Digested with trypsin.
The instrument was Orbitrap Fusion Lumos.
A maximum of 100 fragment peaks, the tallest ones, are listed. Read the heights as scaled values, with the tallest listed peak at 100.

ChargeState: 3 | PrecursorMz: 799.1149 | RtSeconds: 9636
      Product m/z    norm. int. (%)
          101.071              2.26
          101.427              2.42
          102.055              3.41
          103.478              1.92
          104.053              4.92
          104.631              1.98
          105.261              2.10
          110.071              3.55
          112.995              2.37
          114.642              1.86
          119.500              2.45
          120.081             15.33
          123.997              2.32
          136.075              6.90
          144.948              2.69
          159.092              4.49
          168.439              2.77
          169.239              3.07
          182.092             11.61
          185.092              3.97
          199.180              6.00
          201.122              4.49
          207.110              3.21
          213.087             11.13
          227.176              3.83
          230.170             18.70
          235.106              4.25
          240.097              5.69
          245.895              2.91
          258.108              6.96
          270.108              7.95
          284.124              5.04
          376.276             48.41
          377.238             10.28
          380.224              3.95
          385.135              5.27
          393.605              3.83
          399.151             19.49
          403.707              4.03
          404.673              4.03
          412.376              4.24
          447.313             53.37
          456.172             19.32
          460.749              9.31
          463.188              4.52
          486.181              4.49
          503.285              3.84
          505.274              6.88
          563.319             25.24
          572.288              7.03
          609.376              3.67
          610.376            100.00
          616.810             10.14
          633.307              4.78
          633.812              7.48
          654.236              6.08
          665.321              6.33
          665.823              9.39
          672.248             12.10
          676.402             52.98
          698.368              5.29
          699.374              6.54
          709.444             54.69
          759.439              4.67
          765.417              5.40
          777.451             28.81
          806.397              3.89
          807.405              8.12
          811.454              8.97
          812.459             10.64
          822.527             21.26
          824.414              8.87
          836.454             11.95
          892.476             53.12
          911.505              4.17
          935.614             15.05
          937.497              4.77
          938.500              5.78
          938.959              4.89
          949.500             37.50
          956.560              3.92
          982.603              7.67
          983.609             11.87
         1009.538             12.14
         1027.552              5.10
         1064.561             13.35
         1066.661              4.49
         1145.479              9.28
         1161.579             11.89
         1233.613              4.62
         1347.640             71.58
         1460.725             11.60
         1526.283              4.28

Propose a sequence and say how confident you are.
[TMT6plex]-FWITN[Deamidated]GPDADILLVYAK[TMT6plex] (confidence 0.99)

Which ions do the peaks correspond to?
immonium F 120.081; immonium Y 136.075; immonium W 159.092; internal-PD-CO 185.092; internal-IL-CO 199.180; internal-PD 213.087; internal-IL 227.176; whole tag 230.170; internal-YA 235.106; internal-N[Deamidated]GP 270.108; internal-PDA 284.124; y1 376.276; b1 377.238; internal-N[Deamidated]GPD 385.135; internal-PDAD 399.151; y2 447.313; b2 563.319; y9-NH3²⁺ 609.376; y3 610.376; b3 676.402; y4 709.444; b4-H2O 759.439; b4 777.451; y5 822.527; b5 892.476; y6 935.614; b6 949.500; b8 1161.579; b10 1347.640; b11 1460.725